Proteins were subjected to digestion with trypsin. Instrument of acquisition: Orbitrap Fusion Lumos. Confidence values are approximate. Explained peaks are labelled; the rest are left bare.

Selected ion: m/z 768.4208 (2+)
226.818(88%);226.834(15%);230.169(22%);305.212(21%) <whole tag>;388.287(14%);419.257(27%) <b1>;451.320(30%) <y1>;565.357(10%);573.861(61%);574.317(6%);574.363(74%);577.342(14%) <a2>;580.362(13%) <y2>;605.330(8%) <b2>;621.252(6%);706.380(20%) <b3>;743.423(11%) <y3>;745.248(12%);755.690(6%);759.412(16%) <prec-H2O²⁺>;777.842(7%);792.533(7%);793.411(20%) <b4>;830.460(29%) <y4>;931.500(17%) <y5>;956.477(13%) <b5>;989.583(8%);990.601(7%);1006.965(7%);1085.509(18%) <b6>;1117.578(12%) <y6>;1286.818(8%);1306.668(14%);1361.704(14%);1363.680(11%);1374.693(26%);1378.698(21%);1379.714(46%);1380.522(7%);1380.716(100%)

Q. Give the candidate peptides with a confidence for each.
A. [TMTpro]-NWTSYEK[TMTpro] (near certain, 99%)

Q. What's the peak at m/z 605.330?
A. mz=605.330; ion=b2; description=the first 2 residues (NW), charge 1+

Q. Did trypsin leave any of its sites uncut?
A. No site was missed.

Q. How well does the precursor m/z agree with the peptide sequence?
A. m/z calculated: 768.4211. Resulting error: -0.4 ppm.